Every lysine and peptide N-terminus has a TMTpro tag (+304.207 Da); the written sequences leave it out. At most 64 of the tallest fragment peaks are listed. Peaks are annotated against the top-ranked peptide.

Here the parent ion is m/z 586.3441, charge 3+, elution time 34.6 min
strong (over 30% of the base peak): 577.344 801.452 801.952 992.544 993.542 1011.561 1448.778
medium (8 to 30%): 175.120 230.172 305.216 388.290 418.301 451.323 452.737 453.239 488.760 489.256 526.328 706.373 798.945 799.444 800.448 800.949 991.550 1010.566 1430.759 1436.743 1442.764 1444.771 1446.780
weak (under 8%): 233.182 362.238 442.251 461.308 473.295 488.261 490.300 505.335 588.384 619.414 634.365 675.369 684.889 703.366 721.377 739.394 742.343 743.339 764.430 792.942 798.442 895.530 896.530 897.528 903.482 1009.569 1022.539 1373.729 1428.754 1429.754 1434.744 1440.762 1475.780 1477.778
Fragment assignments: 175.120 is y_1, 305.216 is whole tag, 362.238 is b_1, 442.251 is y_9 3+, 490.300 is b_3, 526.328 is y_6 2+, 634.365 is b_7 2+, 684.889 is b_8 2+, 706.373 is b_5
Matches:
  GAGTDEKTLTR [fairly confident]
Modified residues: only the fixed ones
Calculated monoisotopic mass: 1755.9976 Da
Precursor mass error: +7.3 ppm
Intensity explained: 9%
Protein: Annexin A6 (Anxa6, P14824)
Location: 614-624
Protein's organism: Mus musculus

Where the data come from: Sample from Mus musculus. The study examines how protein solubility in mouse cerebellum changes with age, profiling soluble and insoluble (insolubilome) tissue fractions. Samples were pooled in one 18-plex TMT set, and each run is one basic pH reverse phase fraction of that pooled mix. Sample conditions: run type: fraction series; material: cerebellum; fraction: 64. Enzyme: trypsin. Instrument: Orbitrap Exploris 480 (fragmentation by HCD).